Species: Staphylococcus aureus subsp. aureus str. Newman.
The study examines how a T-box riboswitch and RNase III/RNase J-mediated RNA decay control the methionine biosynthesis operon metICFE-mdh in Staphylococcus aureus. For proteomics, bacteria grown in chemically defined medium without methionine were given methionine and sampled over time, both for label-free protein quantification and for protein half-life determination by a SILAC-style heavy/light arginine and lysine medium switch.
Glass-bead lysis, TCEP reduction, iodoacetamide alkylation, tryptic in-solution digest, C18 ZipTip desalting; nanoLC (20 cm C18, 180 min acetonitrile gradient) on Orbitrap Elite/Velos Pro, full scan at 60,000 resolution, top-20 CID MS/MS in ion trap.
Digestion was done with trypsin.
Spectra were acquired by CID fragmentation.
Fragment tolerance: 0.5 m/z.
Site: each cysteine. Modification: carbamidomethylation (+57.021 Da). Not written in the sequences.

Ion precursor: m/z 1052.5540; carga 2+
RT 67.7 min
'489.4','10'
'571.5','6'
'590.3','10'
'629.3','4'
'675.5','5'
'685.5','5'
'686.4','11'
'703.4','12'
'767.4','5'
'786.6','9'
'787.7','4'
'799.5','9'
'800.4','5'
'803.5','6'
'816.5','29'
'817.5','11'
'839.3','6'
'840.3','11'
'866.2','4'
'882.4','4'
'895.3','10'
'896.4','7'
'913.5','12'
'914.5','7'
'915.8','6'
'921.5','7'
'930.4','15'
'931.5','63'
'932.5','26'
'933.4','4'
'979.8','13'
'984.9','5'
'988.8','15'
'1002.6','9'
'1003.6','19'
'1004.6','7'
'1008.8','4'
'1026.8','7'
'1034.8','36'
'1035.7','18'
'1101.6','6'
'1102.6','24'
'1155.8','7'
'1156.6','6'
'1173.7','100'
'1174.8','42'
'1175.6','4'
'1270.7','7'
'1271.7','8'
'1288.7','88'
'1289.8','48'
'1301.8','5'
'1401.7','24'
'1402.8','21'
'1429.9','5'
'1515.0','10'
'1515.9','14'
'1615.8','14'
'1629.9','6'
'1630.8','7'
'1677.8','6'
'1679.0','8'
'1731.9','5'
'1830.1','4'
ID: MNKTDLIN(+0.98)AVAEQADLTKK [99%]
Elemental formula: C89H154N24O32S
Theoretical neutral mass: 2103.0882 Da
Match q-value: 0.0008
Protein: DNA-binding protein HU (hup, Q99U17)
Protein positions: 1-19
Species: Staphylococcus aureus
Precursor neutral mass: 2103.093 Da
Order taken from the database: M1-N2, A11-E12, A14-D15, L16-T17
Fragment ions: 489.4 [y4] | 590.3 [b5] | 675.5 [y6] | 685.5 [b6-H2O] | 686.4 [b6-NH3] | 703.4 [b6] | 786.6 [y7-NH3] | 787.7 [y7-NH3 isotope] | 799.5 [b7-NH3] | 800.4 [b7-NH3 isotope] | 803.5 [y7] | 816.5 [b7] | 817.5 [b7 isotope] | 866.2 [y16 2+] | 913.5 [b8-H2O] | 930.4 [y17 2+] | 931.5 [b8] | 979.8 [b18 2+] | 1002.6 [b9] | 1003.6 [y9] | 1004.6 [y9 isotope] | 1101.6 [b10] | 1102.6 [y10] | 1173.7 [y11] | 1174.8 [y11 isotope] | 1270.7 [y12-H2O] | 1271.7 [y12-NH3] | 1288.7 [y12] | 1289.8 [y12 isotope] | 1301.8 [b12] | 1401.7 [y13 or a13] | 1429.9 [b13] | 1515.0 [y14] | 1615.8 [b15] | 1629.9 [y15] | 1630.8 [y15 isotope] | 1830.1 [b17]